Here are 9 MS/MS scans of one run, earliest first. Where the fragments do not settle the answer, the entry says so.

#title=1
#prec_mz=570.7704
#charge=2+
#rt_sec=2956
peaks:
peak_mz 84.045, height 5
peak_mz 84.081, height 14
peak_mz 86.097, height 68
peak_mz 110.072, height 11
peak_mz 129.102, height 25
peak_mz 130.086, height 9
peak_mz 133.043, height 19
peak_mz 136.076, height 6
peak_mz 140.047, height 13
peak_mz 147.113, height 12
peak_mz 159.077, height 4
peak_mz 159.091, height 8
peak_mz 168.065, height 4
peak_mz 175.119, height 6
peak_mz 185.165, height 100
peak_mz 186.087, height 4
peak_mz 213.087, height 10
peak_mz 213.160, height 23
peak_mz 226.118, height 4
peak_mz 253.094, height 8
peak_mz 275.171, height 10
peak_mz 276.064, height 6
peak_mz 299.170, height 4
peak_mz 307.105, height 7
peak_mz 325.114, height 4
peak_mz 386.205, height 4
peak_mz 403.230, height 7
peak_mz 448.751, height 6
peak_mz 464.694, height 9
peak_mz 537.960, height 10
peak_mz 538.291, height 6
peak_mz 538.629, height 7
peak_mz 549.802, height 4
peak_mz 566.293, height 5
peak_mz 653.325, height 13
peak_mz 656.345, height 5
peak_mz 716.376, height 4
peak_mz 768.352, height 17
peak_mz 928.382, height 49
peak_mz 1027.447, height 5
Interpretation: LVC[Carbamidomethyl]DSYQGAK
Confidence: 99%
Not ruled out: none in contention
PTMs: carbamidomethylation on C3
Molecular formula: C48H77N13O17S
Theoretical neutral mass: 1139.5281 Da
Bond coverage: 8 of 9
Source protein: Gamma-interferon-inducible lysosomal thiol reductase (NEMVEDRAFT_v1g246231, A7SMR3)
Location: 196-205
Protein's organism: Nematostella vectensis
Fragment matches: [(84.045, "imm(Q-NH3)"), (84.081, "imm(K-NH3)"), (86.097, "imm(L/I)"), (129.102, "y1-H2O"), (130.086, "y1-NH3"), (133.043, "imm(C(cam))"), (136.076, "imm(Y)"), (147.113, "y1"), (185.165, "a2"), (186.087, "int. QG"), (213.160, "b2"), (275.171, "y3"), (276.064, "int. C[Carbamidomethyl]D"), (386.205, "y4-NH3"), (403.230, "y4"), (464.694, "y8^2"), (566.293, "y5"), (653.325, "y6"), (768.352, "y7"), (928.382, "y8"), (1027.447, "y9")]

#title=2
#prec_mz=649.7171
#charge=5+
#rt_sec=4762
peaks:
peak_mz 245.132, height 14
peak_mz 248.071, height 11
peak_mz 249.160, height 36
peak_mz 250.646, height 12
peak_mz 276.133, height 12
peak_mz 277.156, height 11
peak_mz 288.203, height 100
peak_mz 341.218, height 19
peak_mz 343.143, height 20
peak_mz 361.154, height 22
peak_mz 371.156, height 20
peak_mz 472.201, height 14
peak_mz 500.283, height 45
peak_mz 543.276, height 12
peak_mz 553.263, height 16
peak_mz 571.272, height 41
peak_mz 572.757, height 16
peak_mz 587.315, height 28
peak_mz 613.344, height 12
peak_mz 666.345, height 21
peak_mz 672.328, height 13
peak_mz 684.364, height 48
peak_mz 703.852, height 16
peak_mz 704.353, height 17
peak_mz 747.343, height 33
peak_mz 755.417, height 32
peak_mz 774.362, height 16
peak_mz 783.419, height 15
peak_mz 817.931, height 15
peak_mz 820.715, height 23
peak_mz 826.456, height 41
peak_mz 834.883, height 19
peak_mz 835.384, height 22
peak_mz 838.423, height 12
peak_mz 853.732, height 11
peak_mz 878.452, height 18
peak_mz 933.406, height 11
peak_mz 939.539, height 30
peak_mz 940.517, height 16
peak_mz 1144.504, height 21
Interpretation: TPSADVLVFDYTKHPSKPDPNGEC[Carbamidomethyl]SPDLR with an M+2 precursor
Confidence: 90%
Not ruled out: none in contention
PTMs: carbamidomethylation on C24
Molecular formula: C141H216N38O48S
Theoretical neutral mass: 3241.5350 Da
Bond coverage: 11 of 28
Source protein: Histone-binding protein RBBP4-like N-terminal domain-containing protein (NEMVEDRAFT_v1g165676, A7S2K4)
Location: 129-157
Protein's organism: Nematostella vectensis
Fragment matches: [(248.071, "int. C[Carbamidomethyl]S"), (250.646, "y4^2"), (288.203, "y2"), (371.156, "int. PSAD"), (472.201, "b5"), (500.283, "y4"), (543.276, "a6"), (553.263, "b6-H2O"), (571.272, "b6"), (572.757, "y10^2"), (587.315, "y5"), (666.345, "b7-H2O"), (684.364, "b7"), (747.343, "y6"), (783.419, "b8"), (820.715, "y21^3"), (834.883, "y15^2"), (835.384, "y15^2+i"), (853.732, "y22^3"), (933.406, "y8"), (1144.504, "y10")]

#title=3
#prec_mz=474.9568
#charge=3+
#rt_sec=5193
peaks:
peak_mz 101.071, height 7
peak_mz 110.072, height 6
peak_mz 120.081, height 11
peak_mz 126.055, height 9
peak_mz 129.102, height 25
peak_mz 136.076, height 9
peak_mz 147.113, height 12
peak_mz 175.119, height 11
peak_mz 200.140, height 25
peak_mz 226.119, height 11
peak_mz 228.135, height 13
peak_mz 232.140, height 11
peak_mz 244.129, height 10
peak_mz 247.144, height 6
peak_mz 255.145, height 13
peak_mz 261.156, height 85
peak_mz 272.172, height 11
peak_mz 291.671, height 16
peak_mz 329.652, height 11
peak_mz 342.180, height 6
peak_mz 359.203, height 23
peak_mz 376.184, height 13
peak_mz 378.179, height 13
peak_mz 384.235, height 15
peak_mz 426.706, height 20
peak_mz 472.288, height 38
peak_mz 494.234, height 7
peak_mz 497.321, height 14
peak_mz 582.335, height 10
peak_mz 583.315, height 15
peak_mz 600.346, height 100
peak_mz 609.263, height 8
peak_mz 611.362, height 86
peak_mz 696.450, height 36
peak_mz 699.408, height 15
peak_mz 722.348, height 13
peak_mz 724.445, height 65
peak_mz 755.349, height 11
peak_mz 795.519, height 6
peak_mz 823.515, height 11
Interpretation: [Carbamidomethyl]-RGILNLVQISPR
Confidence: 65%
Not ruled out: none in contention
Fragment matches: [(101.071, "imm(Q)"), (175.119, "y1"), (228.135, "y4-NH3^2"), (255.145, "y2-NH3"), (272.172, "y2"), (291.671, "y5-H2O^2"), (342.180, "y3-NH3"), (359.203, "y3"), (384.235, "b3"), (472.288, "y4"), (497.321, "b4"), (582.335, "y5-H2O"), (583.315, "y5-NH3"), (600.346, "y5"), (611.362, "b5"), (696.450, "a6"), (699.408, "y6"), (724.445, "b6"), (795.519, "a7"), (823.515, "b7")]

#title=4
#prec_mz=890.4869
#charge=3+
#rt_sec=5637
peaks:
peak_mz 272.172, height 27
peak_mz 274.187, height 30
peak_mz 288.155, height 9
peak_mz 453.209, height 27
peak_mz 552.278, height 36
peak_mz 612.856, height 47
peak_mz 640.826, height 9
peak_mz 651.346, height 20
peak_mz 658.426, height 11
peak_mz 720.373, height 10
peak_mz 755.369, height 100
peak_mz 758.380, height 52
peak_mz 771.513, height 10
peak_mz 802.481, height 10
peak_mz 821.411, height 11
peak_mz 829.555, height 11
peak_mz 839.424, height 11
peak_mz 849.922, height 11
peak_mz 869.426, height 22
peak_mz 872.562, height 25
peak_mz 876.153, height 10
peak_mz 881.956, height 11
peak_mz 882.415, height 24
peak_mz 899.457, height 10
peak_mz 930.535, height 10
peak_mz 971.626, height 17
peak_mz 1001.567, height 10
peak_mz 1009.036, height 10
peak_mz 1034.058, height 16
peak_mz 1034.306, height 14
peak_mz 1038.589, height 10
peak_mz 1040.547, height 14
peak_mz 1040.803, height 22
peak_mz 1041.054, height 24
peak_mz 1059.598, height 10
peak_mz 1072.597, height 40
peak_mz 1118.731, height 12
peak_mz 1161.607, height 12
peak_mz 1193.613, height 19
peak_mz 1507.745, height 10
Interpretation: SEVHVVSTPTKDAAEFVTIQLK[Carbamyl]VK
Confidence: 35%
Not ruled out: none in contention
Fragment matches: [(288.155, "a3"), (453.209, "b4"), (552.278, "b5"), (640.826, "b12^2"), (651.346, "b6"), (658.426, "y5"), (720.373, "b7-H2O"), (771.513, "y6"), (821.411, "b8-H2O"), (839.424, "b8"), (849.922, "b16^2"), (872.562, "y7"), (899.457, "b17^2"), (971.626, "y8"), (1059.598, "y19^2")]

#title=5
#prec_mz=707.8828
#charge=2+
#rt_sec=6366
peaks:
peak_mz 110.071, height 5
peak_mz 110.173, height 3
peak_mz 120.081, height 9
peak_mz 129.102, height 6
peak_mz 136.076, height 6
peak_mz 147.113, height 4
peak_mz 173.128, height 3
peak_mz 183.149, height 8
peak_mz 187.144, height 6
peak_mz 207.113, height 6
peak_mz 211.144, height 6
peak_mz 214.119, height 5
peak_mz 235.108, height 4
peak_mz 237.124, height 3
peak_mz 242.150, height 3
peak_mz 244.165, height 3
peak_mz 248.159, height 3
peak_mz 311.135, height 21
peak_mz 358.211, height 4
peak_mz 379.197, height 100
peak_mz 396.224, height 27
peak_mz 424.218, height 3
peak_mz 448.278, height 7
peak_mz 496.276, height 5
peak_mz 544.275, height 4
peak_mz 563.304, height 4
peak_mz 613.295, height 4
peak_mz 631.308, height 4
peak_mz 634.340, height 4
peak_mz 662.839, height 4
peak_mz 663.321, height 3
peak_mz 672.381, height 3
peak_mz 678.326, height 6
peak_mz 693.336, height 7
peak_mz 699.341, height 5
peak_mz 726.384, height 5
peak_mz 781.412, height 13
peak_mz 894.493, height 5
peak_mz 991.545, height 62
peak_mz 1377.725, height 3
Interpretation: VNN[Ammonia-loss]IPIFADSITK
Confidence: 70%
Not ruled out: none in contention
Fragment matches: [(120.081, "imm(F)"), (129.102, "y1-H2O"), (147.113, "y1"), (214.119, "b2"), (248.159, "y2"), (311.135, "b3"), (358.211, "int. PIF"), (396.224, "a4"), (424.218, "b4"), (448.278, "y4"), (496.276, "y9^2"), (544.275, "int. PIFAD"), (563.304, "y5"), (631.308, "int. PIFADS"), (634.340, "y6"), (894.493, "y8"), (991.545, "y9")]

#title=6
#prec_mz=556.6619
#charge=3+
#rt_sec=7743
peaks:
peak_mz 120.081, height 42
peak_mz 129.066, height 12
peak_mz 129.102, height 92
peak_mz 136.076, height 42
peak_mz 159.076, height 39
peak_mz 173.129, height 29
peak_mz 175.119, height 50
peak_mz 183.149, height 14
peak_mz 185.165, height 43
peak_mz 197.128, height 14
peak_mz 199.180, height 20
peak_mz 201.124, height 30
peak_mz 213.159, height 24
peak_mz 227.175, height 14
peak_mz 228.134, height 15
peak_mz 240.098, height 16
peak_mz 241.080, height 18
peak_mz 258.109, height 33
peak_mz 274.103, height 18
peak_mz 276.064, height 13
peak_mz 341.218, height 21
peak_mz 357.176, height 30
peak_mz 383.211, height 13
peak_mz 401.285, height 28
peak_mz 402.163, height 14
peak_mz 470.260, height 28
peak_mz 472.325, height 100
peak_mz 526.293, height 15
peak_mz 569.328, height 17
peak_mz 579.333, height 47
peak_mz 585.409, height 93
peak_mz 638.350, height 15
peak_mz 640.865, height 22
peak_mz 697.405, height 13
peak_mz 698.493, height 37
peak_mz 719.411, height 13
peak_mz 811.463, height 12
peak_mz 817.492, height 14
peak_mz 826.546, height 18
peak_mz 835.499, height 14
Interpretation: IVQEVSE[Carbamidomethyl]QLIALLR
Confidence: 75%
Not ruled out: none in contention
Fragment matches: [(175.119, "y1"), (185.165, "a2"), (199.180, "int. LI-CO"), (213.159, "b2"), (227.175, "int. LI"), (228.134, "int. VQ"), (240.098, "int. QE-H2O"), (258.109, "int. QE"), (274.103, "int. SE[Carbamidomethyl]"), (341.218, "b3"), (357.176, "int. VQE"), (401.285, "y3"), (402.163, "int. SE[Carbamidomethyl]Q"), (470.260, "b4"), (472.325, "y4"), (569.328, "b5"), (585.409, "y5"), (638.350, "b6-H2O"), (698.493, "y6"), (719.411, "y12-H2O^2"), (826.546, "y7")]

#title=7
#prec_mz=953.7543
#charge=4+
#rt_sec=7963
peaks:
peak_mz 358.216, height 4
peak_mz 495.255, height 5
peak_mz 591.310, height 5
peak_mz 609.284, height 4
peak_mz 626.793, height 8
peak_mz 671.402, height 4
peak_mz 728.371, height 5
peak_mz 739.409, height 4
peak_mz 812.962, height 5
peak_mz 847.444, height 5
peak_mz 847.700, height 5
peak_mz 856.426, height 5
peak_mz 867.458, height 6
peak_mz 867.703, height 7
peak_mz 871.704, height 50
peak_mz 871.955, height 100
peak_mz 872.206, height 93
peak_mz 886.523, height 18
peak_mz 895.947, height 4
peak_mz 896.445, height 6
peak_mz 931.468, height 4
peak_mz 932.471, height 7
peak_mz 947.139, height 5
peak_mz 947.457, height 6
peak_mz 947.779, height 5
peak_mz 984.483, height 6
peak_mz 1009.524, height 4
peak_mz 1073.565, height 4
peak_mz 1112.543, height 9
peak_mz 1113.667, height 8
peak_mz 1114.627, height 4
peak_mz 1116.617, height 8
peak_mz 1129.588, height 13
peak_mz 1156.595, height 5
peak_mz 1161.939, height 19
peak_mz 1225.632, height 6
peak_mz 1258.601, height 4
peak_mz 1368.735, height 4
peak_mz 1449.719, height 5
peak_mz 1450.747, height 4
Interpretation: VDIPPDSTSAVRPEDPSILQLIELIQQQHSEISR with an M+1 precursor
Confidence: 90%
Not ruled out: none in contention
PTMs: none
Molecular formula: C165H272N46O57
Theoretical neutral mass: 3809.9799 Da
Bond coverage: 9 of 33
Source protein: Enhancer of mRNA-decapping protein 4 C-terminal domain-containing protein (NEMVEDRAFT_v1g220599, A7T0T8)
Location: 461-494
Protein's organism: Nematostella vectensis
Fragment matches: [(591.310, "y5"), (728.371, "y6"), (856.426, "y7"), (871.704, "y31^4"), (871.955, "y31^4+i"), (872.206, "y31^4+2i"), (984.483, "y8"), (1112.543, "y9"), (1116.617, "y19^2"), (1129.588, "y30^3"), (1161.939, "y31^3"), (1225.632, "y10")]

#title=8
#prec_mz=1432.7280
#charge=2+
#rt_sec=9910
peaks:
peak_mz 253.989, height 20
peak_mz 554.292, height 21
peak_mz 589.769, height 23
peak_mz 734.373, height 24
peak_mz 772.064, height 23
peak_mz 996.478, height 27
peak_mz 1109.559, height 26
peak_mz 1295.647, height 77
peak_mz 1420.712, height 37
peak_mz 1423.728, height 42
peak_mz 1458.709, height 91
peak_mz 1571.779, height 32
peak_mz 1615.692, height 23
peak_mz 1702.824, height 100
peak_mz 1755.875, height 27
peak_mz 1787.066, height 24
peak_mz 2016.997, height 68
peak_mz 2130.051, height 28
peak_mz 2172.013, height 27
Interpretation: FTKDELLTNVMIYWLTNSITSSMR with an M+1 precursor
Confidence: 90%
Not ruled out: none in contention
PTMs: none
Molecular formula: C128H203N31O39S2
Theoretical neutral mass: 2862.4296 Da
Bond coverage: 8 of 23
Source protein: microsomal epoxide hydrolase (NEMVEDRAFT_v1g141685, A7T1E2)
Location: 307-330
Protein's organism: Nematostella vectensis
Fragment matches: [(734.373, "b6"), (996.478, "y9"), (1109.559, "y10"), (1295.647, "y11"), (1423.728, "parent-NH3^2"), (1458.709, "y12"), (1571.779, "y13"), (1702.824, "y14"), (2016.997, "y17"), (2130.051, "y18")]

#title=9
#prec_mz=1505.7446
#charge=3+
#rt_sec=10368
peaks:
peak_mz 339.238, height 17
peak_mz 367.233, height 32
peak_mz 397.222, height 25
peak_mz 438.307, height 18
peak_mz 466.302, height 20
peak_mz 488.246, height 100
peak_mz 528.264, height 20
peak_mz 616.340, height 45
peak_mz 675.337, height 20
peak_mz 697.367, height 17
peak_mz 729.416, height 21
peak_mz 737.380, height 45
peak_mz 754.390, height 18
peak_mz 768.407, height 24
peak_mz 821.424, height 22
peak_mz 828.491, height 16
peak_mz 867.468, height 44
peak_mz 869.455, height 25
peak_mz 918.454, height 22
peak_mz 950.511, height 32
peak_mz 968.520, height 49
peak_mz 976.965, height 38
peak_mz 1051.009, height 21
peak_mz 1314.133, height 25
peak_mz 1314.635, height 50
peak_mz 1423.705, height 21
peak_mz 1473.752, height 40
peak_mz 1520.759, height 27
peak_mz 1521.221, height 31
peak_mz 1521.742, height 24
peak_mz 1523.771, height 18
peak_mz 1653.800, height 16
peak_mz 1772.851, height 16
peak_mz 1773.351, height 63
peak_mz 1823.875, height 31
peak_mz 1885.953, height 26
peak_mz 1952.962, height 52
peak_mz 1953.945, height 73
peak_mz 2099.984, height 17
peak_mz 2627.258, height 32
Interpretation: VPLGVC[Carbamidomethyl]AGITPFNFPAMIPLWMFPMAMVC[Carbamidomethyl]GNTYVIKPSER with an M+3 precursor
Confidence: 85%
Not ruled out: VPLGVC[Carbamidomethyl]AGITPFN[Deamidated]FPAMIPLWMFPMAMVC[Carbamidomethyl]GNTYVIKPSER with an M+2 precursor - 5%
PTMs: carbamidomethylation on C6 and carbamidomethylation on C29
Molecular formula: C208H319N49O51S6
Theoretical neutral mass: 4511.2199 Da
Bond coverage: 16 of 39
Source protein: methylmalonate-semialdehyde dehydrogenase (CoA acylating) (NEMVEDRAFT_v1g177644, A7RGP1)
Location: 170-209
Protein's organism: Nematostella vectensis
Fragment matches, assuming the first: [(339.238, "a4"), (367.233, "b4"), (397.222, "int. PLW"), (438.307, "a5"), (466.302, "b5"), (488.246, "y4"), (528.264, "int. PLWM"), (616.340, "y5"), (697.367, "b7"), (729.416, "y6"), (754.390, "b8"), (828.491, "y7"), (867.468, "b9"), (950.511, "b10-H2O"), (968.520, "b10"), (976.965, "y17^2"), (1314.133, "y22^2"), (1314.635, "y22^2+i"), (1423.705, "y12"), (1473.752, "b14"), (1653.800, "y14"), (1885.953, "b18"), (2099.984, "y18"), (2627.258, "y22")]

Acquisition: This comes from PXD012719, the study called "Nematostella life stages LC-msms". Sample from Nematostella vectensis. enzyme=trypsin. Spectra were recorded on Q Exactive using HCD fragmentation.